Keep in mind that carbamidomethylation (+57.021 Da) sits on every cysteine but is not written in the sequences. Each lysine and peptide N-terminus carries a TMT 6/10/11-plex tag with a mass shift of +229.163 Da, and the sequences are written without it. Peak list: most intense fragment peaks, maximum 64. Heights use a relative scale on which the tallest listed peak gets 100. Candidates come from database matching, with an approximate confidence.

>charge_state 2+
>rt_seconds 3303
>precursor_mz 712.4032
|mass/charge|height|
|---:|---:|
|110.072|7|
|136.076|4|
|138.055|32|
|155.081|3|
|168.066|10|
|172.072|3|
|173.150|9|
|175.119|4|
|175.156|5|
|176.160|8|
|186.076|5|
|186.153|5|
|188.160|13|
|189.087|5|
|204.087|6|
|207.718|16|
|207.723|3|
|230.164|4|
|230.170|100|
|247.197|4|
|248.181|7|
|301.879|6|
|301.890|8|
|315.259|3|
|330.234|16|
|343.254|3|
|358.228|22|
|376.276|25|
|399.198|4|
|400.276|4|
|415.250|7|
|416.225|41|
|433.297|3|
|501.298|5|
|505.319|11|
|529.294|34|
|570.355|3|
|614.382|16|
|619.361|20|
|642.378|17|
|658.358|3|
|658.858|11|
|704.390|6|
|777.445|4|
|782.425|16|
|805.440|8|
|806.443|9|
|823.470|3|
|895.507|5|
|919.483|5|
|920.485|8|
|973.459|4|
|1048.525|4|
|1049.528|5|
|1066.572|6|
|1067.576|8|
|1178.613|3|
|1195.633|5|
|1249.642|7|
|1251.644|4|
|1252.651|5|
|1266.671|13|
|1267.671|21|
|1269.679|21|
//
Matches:
1. QGNIYNEK (0.99)
Mods: only the fixed ones; Calculated monoisotopic mass: 1422.7873 Da; Mass error: +3.2 ppm; Intensity explained: 47%; Order not fixed by the main ion series: none
Assignments: 376.276 = y1, 505.319 = y2, 619.361 = y3, 782.425 = y4, 895.507 = y5, 1066.572 = y7, 358.228 = b1, 415.250 = b2, 529.294 = b3, 642.378 = b4, 805.440 = b5, 919.483 = b6, 1048.525 = b7, 330.234 = a1, 501.298 = a3, 614.382 = a4, 777.445 = a5, 136.076 = immonium Y, 230.170 = whole tag

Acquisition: The biological material was derived from Mus musculus. Sample conditions: material: heart; mixed conditions: sexes and strains or genotypes in one TMT set; fraction: 3. Cleavage enzyme: trypsin. Spectra from Q Exactive HF, fragmentation method HCD.